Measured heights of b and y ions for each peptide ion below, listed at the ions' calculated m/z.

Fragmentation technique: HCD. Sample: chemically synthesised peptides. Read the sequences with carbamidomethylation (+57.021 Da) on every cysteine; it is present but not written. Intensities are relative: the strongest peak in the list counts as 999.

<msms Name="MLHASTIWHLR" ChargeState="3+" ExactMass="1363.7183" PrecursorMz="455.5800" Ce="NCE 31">
<mzs>175.119 213.135 245.132 288.203 306.174 362.716 382.191 413.240 425.262 453.228 456.756 492.275 540.260 560.804 611.341 617.346 641.308 724.425 754.392 825.473 912.505 983.542</mzs>
<intensities>260 240 50 360 250 50 260 50 999 130 90 200 60 320 929 30 110 100 30 80 220 190</intensities>
<assignment>"y(1)" "y(3)^2+" "b(2)" "y(2)" "y(4)^2+" "y(5)^2+" "b(3)" "y(6)^2+" "y(3)" "b(4)" "y(7)^2+" "y(8)^2+" "b(5)" "y(9)^2+" "y(4)" "y(10)^2+" "b(6)" "y(5)" "b(7)" "y(6)" "y(7)" "y(8)"</assignment>
</msms>

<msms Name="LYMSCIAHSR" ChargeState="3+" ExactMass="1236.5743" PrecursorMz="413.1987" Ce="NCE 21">
<mzs>262.151 277.155 372.185 399.210 415.701 470.247 481.221 562.752 583.331 743.362 830.394</mzs>
<intensities>30 120 70 50 240 100 999 410 50 40 80</intensities>
<assignment>"y(2)" "b(2)" "y(6)^2+" "y(3)" "y(7)^2+" "y(4)" "y(8)^2+" "y(9)^2+" "y(5)" "y(6)" "y(7)"</assignment>
</msms>

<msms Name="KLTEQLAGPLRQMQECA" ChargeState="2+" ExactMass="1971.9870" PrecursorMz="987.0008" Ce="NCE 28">
<mzs>242.186 250.086 343.234 379.128 472.277 507.187 600.335 668.391 713.419 733.911 784.456 797.940 841.478 862.462 922.387 922.953 942.477 1051.615 1132.524 1189.545 1207.716 1260.582 1373.666</mzs>
<intensities>120 260 100 130 160 80 210 90 370 110 619 529 240 689 260 130 779 70 480 999 90 799 250</intensities>
<assignment>"b(2)" "y(2)" "b(3)" "y(3)" "b(4)" "y(4)" "b(5)" "b(12)^2+" "b(6)" "b(13)^2+" "b(7)" "b(14)^2+" "b(8)" "b(15)^2+" "y(7)" "y(16)^2+" "b(16)^2+" "b(10)" "y(9)" "y(10)" "b(11)" "y(11)" "y(12)"</assignment>
</msms>

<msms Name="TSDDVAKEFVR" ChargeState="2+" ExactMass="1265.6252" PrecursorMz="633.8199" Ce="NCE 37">
<mzs>175.119 189.087 274.187 304.114 339.700 375.219 419.141 421.256 424.753 482.267 518.209 539.780 550.298 583.296 678.393 749.430 848.499 963.526 1078.553 1165.585</mzs>
<intensities>280 250 50 80 40 40 300 220 70 80 30 80 320 130 460 999 260 220 240 60</intensities>
<assignment>"y(1)" "b(2)" "y(2)" "b(3)" "y(5)^2+" "y(6)^2+" "b(4)" "y(3)" "y(7)^2+" "y(8)^2+" "b(5)" "y(9)^2+" "y(4)" "y(10)^2+" "y(5)" "y(6)" "y(7)" "y(8)" "y(9)" "y(10)"</assignment>
</msms>

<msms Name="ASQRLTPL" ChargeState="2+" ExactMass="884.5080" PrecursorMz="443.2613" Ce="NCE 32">
<mzs>132.102 159.076 229.155 329.188 330.202 377.714 443.236 556.320 599.388 657.368 727.446 814.478</mzs>
<intensities>20 50 999 30 30 30 180 90 30 589 100 60</intensities>
<assignment>"y(1)" "b(2)" "y(2)" "b(6)^2+" "y(3)" "b(7)^2+" "b(4)" "b(5)" "y(5)" "b(6)" "y(6)" "y(7)"</assignment>
</msms>

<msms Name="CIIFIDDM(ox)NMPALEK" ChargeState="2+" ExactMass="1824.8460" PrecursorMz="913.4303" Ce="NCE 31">
<mzs>147.113 274.122 276.155 387.206 389.239 534.274 557.329 688.370 720.331 802.413 949.448 1064.475 1179.502 1292.586 1439.655 1552.739</mzs>
<intensities>80 999 60 490 60 190 569 70 20 70 80 100 300 210 210 70</intensities>
<assignment>"y(1)" "b(2)" "y(2)" "b(3)" "y(3)" "b(4)" "y(5)" "y(6)" "y(12)^2+" "y(7)" "y(8)" "y(9)" "y(10)" "y(11)" "y(12)" "y(13)"</assignment>
</msms>

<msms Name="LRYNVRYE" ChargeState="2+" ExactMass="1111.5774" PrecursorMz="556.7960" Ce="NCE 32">
<mzs>148.060 270.192 311.124 401.738 433.256 467.225 483.269 500.254 547.299 566.293 646.367 680.336 843.400</mzs>
<intensities>130 150 290 689 30 100 180 130 260 130 220 240 999</intensities>
<assignment>"y(1)" "b(2)" "y(2)" "b(6)^2+" "b(3)" "y(3)" "b(7)^2+" "y(7)^2+" "b(4)" "y(4)" "b(5)" "y(5)" "y(6)"</assignment>
</msms>

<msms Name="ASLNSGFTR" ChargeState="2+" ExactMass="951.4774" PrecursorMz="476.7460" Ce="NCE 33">
<mzs>159.076 175.119 276.167 386.203 397.711 423.235 480.257 567.289 681.331 794.416 881.448</mzs>
<intensities>150 80 60 10 20 70 290 579 999 260 60</intensities>
<assignment>"b(2)" "y(1)" "y(2)" "b(4)" "y(7)^2+" "y(3)" "y(4)" "y(5)" "y(6)" "y(7)" "y(8)"</assignment>
</msms>

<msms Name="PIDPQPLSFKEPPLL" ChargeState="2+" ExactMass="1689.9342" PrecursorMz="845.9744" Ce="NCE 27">
<mzs>211.144 245.186 326.171 342.239 423.224 439.292 551.282 568.334 570.837 626.832 634.866 648.335 675.359 683.392 696.429 723.885 740.906 761.419 780.427 797.448 843.497 848.451 930.529 995.520 1043.614 1123.615 1140.666 1252.657 1268.725 1349.710 1365.778 1480.805</mzs>
<intensities>180 10 809 150 50 999 400 40 70 20 20 20 110 350 70 30 140 70 150 10 90 70 110 30 30 50 589 260 20 50 310 80</intensities>
<assignment>"b(2)" "y(2)" "b(3)" "y(3)" "b(4)" "y(4)" "b(5)" "y(5)" "y(10)^2+" "b(11)^2+" "y(11)^2+" "b(6)" "b(12)^2+" "y(12)^2+" "y(6)" "b(13)^2+" "y(13)^2+" "b(7)" "b(14)^2+" "y(14)^2+" "y(7)" "b(8)" "y(8)" "b(9)" "y(9)" "b(10)" "y(10)" "b(11)" "y(11)" "b(12)" "y(12)" "y(13)"</assignment>
</msms>

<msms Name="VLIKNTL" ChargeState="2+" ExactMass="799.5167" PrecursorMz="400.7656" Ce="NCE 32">
<mzs>132.102 213.160 233.150 326.244 347.193 475.287 568.382 588.372 701.456</mzs>
<intensities>470 999 110 70 210 999 70 879 240</intensities>
<assignment>"y(1)" "b(2)" "y(2)" "b(3)" "y(3)" "y(4)" "b(5)" "y(5)" "y(6)"</assignment>
</msms>

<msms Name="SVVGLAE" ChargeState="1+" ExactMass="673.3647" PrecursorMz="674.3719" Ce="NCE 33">
<mzs>148.060 187.108 219.098 286.176 332.182 343.198 389.203 456.282 488.271 527.319</mzs>
<intensities>250 859 999 250 140 979 140 270 230 50</intensities>
<assignment>"y(1)" "b(2)" "y(2)" "b(3)" "y(3)" "b(4)" "y(4)" "b(5)" "y(5)" "b(6)"</assignment>
</msms>

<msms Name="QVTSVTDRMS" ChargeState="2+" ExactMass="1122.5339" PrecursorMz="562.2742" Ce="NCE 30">
<mzs>106.050 228.134 237.090 329.182 393.191 416.214 448.711 508.218 609.266 708.334 795.367 896.414 995.483</mzs>
<intensities>20 250 20 60 110 10 40 130 799 290 380 999 40</intensities>
<assignment>"y(1)" "b(2)" "y(2)" "b(3)" "y(3)" "b(4)" "y(8)^2+" "y(4)" "y(5)" "y(6)" "y(7)" "y(8)" "y(9)"</assignment>
</msms>